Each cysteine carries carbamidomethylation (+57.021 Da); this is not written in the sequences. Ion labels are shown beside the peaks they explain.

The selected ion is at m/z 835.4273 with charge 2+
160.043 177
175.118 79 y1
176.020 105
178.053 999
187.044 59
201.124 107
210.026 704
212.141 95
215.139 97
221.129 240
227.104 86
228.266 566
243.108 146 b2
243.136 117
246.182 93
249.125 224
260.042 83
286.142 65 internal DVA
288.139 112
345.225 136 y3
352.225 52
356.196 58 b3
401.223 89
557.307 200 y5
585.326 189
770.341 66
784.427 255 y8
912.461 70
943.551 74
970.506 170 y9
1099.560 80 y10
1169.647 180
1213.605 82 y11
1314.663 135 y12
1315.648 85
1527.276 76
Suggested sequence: NQLTNEWGAVPDVAR (confidence 90%)
Elemental formula: C72H112N22O24
Intensity explained: 23%
Bonds covered: 9 of 14
Precursor neutral mass: 1668.840 Da
Order not fixed by the main ion series: N1-Q2, G8-V10, P11-D12, V13-A14

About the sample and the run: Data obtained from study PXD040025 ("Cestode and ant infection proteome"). Sample organism: Temnothorax nylanderi. Cleaved with trypsin. The spectra come from Q Exactive HF, and fragmentation was by HCD.